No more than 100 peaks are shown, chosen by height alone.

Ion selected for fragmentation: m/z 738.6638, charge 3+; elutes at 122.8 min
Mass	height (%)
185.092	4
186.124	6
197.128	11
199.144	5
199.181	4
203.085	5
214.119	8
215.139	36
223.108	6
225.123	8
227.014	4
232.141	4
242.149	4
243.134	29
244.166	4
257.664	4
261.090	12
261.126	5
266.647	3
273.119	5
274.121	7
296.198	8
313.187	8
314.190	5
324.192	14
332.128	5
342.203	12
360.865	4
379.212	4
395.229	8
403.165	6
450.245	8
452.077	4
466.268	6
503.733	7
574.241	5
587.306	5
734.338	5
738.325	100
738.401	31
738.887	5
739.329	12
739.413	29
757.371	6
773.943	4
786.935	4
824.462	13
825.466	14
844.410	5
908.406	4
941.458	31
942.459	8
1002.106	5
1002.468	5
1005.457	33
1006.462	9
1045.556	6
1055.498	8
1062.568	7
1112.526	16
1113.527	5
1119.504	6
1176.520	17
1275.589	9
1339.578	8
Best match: ELVAAMEMYGNPSSM(ox)HAFGR (confident)
Modified residues: oxidation on M15; Formula: C94H144N26O30S3; Theoretical neutral mass: 2212.9704 Da; Precursor mass error: -0.4 ppm; Matched intensity: 50%; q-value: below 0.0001; Protein: cysteine desulfurase (iscS, Q8KB03); Organism: Chlorobaculum tepidum; Measured neutral mass: 2212.970 Da; Order not shown by the fragments: E1-L2, A4-M8, G19-R20
Explained peaks: a(2) 215.139, y(9) 1005.457, y(9)-64 941.458, b(2) 243.134, y(11) 1176.520, y(11)-64 1112.526, b(3)-18 324.192, ME internal 261.090, b(3) 342.203, y(9) iso1 1006.462, y(12)-64 1275.589, y(9)-64 iso1 942.459, y(4) 450.245, y(12) 1339.578, b(4)-18 395.229, b(2)-18 225.123, y(10)-64 1055.498, AAM internal 274.121, y(10) 1119.504, y(7)-64 757.371, b(5)-18 466.268, AAME internal 403.165, y(8)-64 844.410, AME internal 332.128, y(5) 587.306, y(6) 734.338, y(11)-64 iso1 1113.527, AM internal 203.085, y(3) 379.212, y(8) 908.406, PS internal 185.092, y(2) 232.141, VAA internal 242.149

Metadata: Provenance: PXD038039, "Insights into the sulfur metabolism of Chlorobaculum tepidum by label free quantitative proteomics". The sample comes from Chlorobaculum tepidum TLS. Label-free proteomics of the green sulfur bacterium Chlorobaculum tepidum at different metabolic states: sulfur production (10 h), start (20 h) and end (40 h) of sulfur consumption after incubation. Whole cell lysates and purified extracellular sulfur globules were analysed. Sample conditions: material: whole cell lysate; time: 40 hours post incubation. Cleaved with trypsin. The spectra were recorded with HCD fragmentation.